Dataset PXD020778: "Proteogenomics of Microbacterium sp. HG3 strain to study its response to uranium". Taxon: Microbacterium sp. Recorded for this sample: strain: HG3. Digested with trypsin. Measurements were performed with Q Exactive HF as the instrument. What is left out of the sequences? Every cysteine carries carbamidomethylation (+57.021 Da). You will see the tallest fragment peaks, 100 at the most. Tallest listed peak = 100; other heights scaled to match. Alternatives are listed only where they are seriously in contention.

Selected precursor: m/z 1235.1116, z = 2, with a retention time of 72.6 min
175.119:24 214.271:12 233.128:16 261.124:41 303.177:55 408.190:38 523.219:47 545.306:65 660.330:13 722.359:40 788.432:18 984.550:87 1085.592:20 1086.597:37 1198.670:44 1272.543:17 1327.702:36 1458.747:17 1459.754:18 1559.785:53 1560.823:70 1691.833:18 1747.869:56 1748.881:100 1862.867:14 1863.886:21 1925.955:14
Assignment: KAPYFDGMTMELTPVKDIEGAR, 0.99
PTMs: none
Elemental formula: C109H173N27O34S2
Calculated monoisotopic mass: 2468.2080 Da
Mass error: +0.3 ppm
Share of listed intensity explained: 83%
Cleavages seen: 13 of 21
Measured neutral mass: 2468.209 Da
Peak labels:
175.119  y1
233.128  PY-CO internal
261.124  PY internal
303.177  y3
408.190  PYF internal
523.219  PYFD internal
545.306  y5
660.330  y6
722.359  b6
788.432  y7
984.550  y9
1085.592  y10
1198.670  y11
1327.702  y12
1458.747  y13
1459.754  y13 isotope
1559.785  y14
1747.869  y16
1748.881  y16 isotope
1862.867  y17
1863.886  y17 isotope